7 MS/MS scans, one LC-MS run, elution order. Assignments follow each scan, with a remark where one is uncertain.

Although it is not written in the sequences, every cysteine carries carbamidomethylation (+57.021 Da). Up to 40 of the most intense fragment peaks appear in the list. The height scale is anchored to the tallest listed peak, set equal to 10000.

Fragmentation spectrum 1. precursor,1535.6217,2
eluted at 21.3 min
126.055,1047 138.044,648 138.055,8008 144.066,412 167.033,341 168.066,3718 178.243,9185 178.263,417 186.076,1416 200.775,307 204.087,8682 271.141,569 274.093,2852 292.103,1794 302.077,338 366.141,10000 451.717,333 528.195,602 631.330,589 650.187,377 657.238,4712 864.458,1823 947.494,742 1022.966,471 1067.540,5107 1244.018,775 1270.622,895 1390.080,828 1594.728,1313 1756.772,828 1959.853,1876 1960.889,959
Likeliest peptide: GVNFN(HexNAc4Hex5NeuAc2)VSK picked at isotope +1
Est. probability: 90%
Matched intensity: 74% | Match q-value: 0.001 | Protein match: Plasma kallikrein (KLKB1, P03952) | Stretches of unproven order: G1-N3, F4-V6, S7-K8
Peaks accounted for: 138.055 [HexNAc fragment], 144.066 [HexNAc fragment], 168.066 [HexNAc-2H2O], 186.076 [HexNAc-H2O], 204.087 [HexNAc], 271.141 [b3+], 274.093 [NeuAc-H2O], 292.103 [NeuAc], 366.141 [HexHexNAc], 528.195 [Hex2HexNAc], 631.330 [b6+], 657.238 [HexHexNAcNeuAc], 864.458 [Y0+], 1067.540 [Y1+], 1270.622 [Y2+], 1594.728 [Y4+], 1756.772 [Y5+]

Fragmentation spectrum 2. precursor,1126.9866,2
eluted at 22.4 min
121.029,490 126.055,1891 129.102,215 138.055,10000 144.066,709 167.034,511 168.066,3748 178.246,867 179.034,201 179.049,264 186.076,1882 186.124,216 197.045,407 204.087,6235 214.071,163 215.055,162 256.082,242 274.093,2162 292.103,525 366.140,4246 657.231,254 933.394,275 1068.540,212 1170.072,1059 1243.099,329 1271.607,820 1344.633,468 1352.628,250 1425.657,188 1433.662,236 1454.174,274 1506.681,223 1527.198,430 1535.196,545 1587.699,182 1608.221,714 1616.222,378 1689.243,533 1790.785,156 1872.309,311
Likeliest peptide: no reliable match

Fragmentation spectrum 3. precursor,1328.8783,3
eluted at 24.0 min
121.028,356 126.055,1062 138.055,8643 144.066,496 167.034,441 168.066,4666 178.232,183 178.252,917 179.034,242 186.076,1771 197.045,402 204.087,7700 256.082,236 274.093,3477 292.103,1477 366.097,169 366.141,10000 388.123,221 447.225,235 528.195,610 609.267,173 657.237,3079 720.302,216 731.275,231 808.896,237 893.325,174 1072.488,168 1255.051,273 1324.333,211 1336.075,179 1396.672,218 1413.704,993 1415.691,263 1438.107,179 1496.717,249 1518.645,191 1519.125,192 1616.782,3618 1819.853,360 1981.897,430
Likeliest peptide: no confident match

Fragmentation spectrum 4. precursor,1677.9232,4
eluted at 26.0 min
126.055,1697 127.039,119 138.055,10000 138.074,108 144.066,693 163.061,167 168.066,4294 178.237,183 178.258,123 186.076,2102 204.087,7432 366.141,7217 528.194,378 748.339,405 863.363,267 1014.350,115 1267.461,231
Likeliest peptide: not identified

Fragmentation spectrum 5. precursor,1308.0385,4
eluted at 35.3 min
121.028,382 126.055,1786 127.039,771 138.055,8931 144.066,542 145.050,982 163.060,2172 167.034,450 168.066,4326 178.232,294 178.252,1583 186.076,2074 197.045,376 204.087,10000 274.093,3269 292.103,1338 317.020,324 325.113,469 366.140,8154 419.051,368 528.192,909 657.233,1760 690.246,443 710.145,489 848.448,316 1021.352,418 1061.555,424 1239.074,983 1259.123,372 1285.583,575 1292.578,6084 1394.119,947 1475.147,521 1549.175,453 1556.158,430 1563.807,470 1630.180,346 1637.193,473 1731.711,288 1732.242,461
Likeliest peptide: unknown

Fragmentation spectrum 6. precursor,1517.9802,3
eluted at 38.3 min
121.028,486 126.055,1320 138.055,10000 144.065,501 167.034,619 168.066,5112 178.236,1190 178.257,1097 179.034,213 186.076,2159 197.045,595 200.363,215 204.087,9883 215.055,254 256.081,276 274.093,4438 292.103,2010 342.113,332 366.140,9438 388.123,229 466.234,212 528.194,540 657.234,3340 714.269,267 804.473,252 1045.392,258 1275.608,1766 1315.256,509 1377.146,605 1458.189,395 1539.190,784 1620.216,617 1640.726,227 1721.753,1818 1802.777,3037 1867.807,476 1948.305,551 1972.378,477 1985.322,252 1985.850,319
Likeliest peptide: no confident match

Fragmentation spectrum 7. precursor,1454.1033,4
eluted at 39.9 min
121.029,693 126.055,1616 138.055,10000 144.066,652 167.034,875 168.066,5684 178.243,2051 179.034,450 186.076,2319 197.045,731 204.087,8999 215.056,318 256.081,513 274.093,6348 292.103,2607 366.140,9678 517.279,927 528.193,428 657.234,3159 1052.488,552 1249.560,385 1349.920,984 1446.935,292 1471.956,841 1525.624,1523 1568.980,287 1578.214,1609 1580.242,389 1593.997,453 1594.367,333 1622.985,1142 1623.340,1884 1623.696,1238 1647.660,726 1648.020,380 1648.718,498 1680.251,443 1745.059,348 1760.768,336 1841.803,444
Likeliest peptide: unknown

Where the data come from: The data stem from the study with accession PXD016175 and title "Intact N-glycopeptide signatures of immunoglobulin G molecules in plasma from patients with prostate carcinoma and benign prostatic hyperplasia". Sample species: Homo sapiens. Recorded for this sample: material: blood plasma, purified IgG; clinical group: prostate carcinoma; extract: HILIC N-glycopeptide enrichment. Cleavage enzyme: trypsin. MS2 spectra: HCD, acquired on Orbitrap Fusion Lumos.